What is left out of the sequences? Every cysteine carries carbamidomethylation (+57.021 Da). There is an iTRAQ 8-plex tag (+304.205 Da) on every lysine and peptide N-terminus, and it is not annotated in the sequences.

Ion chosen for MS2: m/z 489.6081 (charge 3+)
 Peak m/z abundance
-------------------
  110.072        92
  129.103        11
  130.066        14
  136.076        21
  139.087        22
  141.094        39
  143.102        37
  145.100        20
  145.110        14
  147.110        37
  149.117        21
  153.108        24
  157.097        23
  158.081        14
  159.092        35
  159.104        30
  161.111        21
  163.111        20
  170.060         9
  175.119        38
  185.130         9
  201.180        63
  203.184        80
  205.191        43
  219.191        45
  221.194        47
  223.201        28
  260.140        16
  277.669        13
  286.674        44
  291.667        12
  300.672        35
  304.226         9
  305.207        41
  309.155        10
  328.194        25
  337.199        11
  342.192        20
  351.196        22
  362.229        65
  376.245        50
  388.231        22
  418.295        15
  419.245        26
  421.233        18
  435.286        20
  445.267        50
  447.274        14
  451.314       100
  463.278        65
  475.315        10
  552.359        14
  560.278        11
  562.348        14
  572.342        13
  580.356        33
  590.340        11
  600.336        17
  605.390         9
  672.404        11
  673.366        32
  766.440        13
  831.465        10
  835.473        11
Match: GTHTWEK
Probability: 99%
Close rivals: none found
Molecular formula: C52[13C]14H103N17[15N]2O18 | Error: -7.8 ppm | Share of listed intensity explained: 37% | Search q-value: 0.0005
Explained peaks: 451.314 [y1], 580.356 [y2], 766.440 [y3], 362.229 [b1], 463.278 [b2], 600.336 [b3], 300.672 [b3++], 351.196 [b4++], 562.348 [y2-H2O], 445.267 [b2-H2O], 291.667 [b3-H2O++], 342.192 [b4-H2O++], 435.286 [a2], 572.342 [a3], 110.072 [H immonium], 159.092 [W immonium], 305.207 [whole tag]

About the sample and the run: Sample origin: Sus scrofa domesticus. Weaned piglets were fed a control diet (1.31% lysine), a lysine-deficient diet (0.83%), or a lysine-deficient diet followed by rescue with the control level, to test whether satellite cells and the mTORC1 pathway mediate lysine-driven muscle growth. Longissimus dorsi muscle from day 28 was analysed by 8-plex iTRAQ proteomics, with the three diet groups multiplexed in each run. Conditions of this sample: run type: fraction series; strain: Duroc x Landrace x Large White crossbred; material: longissimus dorsi skeletal muscle; multiplexed diets: control (1.31% lysine), lysine deficiency (0.83% lysine), lysine rescue, pooled reference; fraction: 10. Digested with trypsin. Note that the data were acquired on Orbitrap Fusion with HCD fragmentation.